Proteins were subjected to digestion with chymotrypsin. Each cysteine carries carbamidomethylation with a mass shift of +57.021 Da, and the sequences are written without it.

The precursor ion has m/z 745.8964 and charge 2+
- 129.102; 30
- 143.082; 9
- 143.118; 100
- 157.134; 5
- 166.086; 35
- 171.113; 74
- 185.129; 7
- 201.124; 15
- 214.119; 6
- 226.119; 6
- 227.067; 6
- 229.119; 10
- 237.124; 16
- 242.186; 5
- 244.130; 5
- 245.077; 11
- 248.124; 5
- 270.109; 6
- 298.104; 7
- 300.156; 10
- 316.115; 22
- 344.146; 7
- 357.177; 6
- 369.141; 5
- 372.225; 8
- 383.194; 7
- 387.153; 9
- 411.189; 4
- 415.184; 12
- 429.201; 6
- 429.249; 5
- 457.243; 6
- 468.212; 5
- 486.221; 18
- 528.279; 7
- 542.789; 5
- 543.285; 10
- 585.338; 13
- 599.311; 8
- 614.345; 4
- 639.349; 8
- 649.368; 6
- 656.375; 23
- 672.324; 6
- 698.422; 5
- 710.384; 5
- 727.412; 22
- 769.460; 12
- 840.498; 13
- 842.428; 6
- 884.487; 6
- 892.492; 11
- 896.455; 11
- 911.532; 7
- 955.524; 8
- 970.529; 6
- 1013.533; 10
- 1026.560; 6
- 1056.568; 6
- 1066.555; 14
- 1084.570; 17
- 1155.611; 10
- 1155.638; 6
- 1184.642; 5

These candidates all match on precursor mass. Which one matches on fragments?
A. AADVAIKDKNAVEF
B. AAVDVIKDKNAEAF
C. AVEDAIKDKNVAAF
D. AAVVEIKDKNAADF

The answer is C.

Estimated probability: 99%
Ions assigned: 166.09 = y1, 237.12 = y2, 649.37 = y6, 892.49 = y8, 710.38 = y13²⁺, 171.11 = b2, 300.16 = b3, 415.18 = b4, 486.22 = b5, 599.31 = b6, 727.41 = b7, 842.43 = b8, 970.53 = b9, 1084.57 = b10, 542.79 = b10²⁺, 468.21 = b5-H2O, 1066.56 = b10-H2O, 143.12 = a2, 1056.57 = a10, 143.08 = int(AA), 157.13 = int(AI-CO), 185.13 = int(AI), 201.12 = int(VE-CO), 214.12 = int(NV), 227.07 = int(ED-H2O), 229.12 = int(VE), 242.19 = int(IK), 244.13 = int(KD), 245.08 = int(ED), 298.10 = int(EDA-H2O), 316.12 = int(EDA), 344.15 = int(VED), 372.23 = int(KDK), 429.20 = int(EDAI), 457.24 = int(DKNV)